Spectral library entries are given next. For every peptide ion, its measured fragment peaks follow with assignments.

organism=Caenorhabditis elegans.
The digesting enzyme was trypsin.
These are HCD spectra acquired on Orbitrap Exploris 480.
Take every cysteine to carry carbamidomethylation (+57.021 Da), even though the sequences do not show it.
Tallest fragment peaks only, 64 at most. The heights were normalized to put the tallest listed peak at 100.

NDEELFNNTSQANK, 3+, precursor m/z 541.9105
120.080 100 F immonium
129.102 28 y1-18
130.086 5 y1-17
147.112 15 y1
157.061 5
184.071 16
185.055 9
202.081 18 a2
212.065 8 b2-18
213.050 7 b2-17
215.138 7
216.096 12 int NT
217.079 4 int DE-28
226.118 7
229.092 7 int NN
230.076 37 b2
233.164 6
241.081 6 int EE-18
243.136 6
244.129 5 y2-17
245.076 7 int DE
259.091 14 int EE
261.156 25 y2
262.117 12 int FN
287.132 5 int SQA
325.066 6
332.191 22 y3
342.093 6 b3-17
354.164 5 int EEL-18
359.119 20 b3
372.176 7 int EEL
374.117 10 int DEE
384.101 5
443.224 9 y4-17
460.248 11 y4
470.151 5 b4-18
471.134 8 b4-17
487.201 6 int DEEL
488.158 29 b4
494.234 4
494.726 6
495.222 8
497.187 4
503.245 6
547.281 59 y5
573.255 7
583.236 6 b5-18
584.224 6
601.243 18 b5
648.326 29 y6
679.276 5
744.361 8 y7-18
745.352 10
746.345 4
748.319 6
762.369 14 y7
832.416 4
842.363 7
858.403 4 y8-18
859.386 17 y8-17
861.383 5
876.411 12 y8
989.435 6
1006.454 7 y9-17
Estimated confidence: 0.99

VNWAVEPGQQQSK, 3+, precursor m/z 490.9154
120.080 8
129.102 31 y1-18
130.065 11
130.086 25 y1-17
136.076 10
147.112 46 y1
155.081 9 int PG
159.076 23
159.091 33 W immonium
185.164 9
187.070 10
187.143 56
196.143 62
199.180 10
209.092 8
214.117 25 b2
215.138 13
224.139 36
230.127 9 int WA-28
234.144 14 y2
258.122 21 int WA
283.140 11 int PGQ
301.127 12 int NW
317.215 27
357.189 9 int WAV
372.163 23 int NWA
378.188 13 y7-17^2
386.699 100 y7^2
400.197 25 b3
411.197 9 int PGQQ
426.211 11
428.217 8
432.244 18
443.236 8 a4
452.249 17
454.206 15 b4-17
471.232 45 b4
472.245 16 y4-18
473.237 18 y4-17
481.244 10
482.774 10
531.312 11
551.316 13
570.300 11 b5
573.300 13
600.285 10
601.291 16 y5-17
618.319 8 y5
629.835 16
637.332 8
658.311 8 y6-17
660.351 11
666.338 18
675.341 39 y6
703.373 10
723.362 21
736.402 8
755.365 11 y7-17
759.418 45
769.367 9
772.391 71 y7
836.450 13
883.425 10 y8-18
916.482 10
Estimated confidence: 0.99

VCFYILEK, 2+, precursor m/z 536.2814
120.081 38 F immonium
129.102 34 y1-18
130.086 11 y1-17
143.118 25
147.112 27 y1
216.984 10
218.071 13
227.175 15 int IL
232.111 22 a2
243.079 31
243.136 10
258.143 23 y2-18
260.105 56 b2
276.154 20 y2
280.110 20 int CF-28
308.105 12 int CF
311.137 30 int FY
383.869 12
389.241 47 y3
424.220 25 int FYI
442.683 9
455.415 10
467.771 12
471.168 27 int CFY
477.740 14 y7-18^2
502.319 25 y4
665.386 52 y5
666.381 16
812.455 100 y6
972.483 79 y7
Estimated confidence: 0.99

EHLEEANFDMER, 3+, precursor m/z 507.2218
120.080 77 F immonium
129.102 27
130.086 15
136.075 100
147.112 35
170.091 30
175.119 28 y1
192.236 9
202.702 11
215.138 14
218.095 17
233.090 10
246.090 19
249.096 14 b2-18
251.102 43
267.108 22 b2
304.162 22 y2
380.192 19 b3
435.198 66 y3
437.214 12
441.943 11
450.250 12
461.235 14
509.232 14 b4
521.767 13
529.297 13
532.273 26
550.224 66 y4
555.275 13
565.283 19
622.302 15
638.273 25 b5
643.313 19
654.343 40
660.328 16
678.355 46
692.364 17
697.296 26 y5
698.317 11
703.363 21
704.348 15
709.313 27 b6
714.349 14
731.373 15
767.427 38
791.439 33
905.466 12
Estimated confidence: 0.99